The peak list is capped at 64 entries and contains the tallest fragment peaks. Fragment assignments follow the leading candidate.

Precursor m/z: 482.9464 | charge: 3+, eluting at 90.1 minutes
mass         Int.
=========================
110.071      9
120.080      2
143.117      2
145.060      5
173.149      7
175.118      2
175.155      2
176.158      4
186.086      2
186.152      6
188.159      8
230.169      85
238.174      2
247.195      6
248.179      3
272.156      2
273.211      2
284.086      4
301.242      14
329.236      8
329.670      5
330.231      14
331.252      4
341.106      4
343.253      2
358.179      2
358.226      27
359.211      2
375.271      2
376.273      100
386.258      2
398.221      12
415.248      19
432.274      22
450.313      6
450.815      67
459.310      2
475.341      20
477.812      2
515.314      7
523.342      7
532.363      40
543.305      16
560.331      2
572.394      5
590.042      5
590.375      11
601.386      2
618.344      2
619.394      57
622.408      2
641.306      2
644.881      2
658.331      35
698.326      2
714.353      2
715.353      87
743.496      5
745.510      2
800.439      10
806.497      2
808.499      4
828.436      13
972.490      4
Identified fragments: {"y1 +K(tmt)": 376.273, "y2 +V": 475.341, "y2²⁺": 238.174, "y3 +G": 532.363, "y4 +S": 619.394, "b1 +(tmt)-Q": 358.226, "b2 +G": 415.248, "b3 +Q": 543.305, "b4 +D": 658.331, "b5 +G": 715.353, "b6 +L": 828.436, "b8 +SG": 972.490, "y4-H2O": 601.386, "b2-NH3": 398.221, "b4-NH3": 641.306, "b5-NH3": 698.326, "a1": 330.231, "a3": 515.314, "a6": 800.439, "SG internal": 145.060, "GQ internal": 186.086, "tag ion": 230.169}
Top hit: (tmt)-QGQDGLSGVK(tmt) (prob. 99%)
Modifications: a TMT 6/10/11-plex tag on the N-terminus and a TMT 6/10/11-plex tag on K10 | Monoisotopic mass: 1445.8244 Da | Share of listed intensity explained: 69% | Bonds covered: 9 of 9 | Protein: Endoplasmic reticulum resident protein 29 (Erp29, P52555) | Protein positions: 183-192 | Protein's organism: Rattus norvegicus | Residues whose order the peaks leave open: none

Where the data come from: Species in the dataset: Mus musculus and Rattus norvegicus. Digestion of the proteins employed trypsin. The instrument was Q Exactive HF.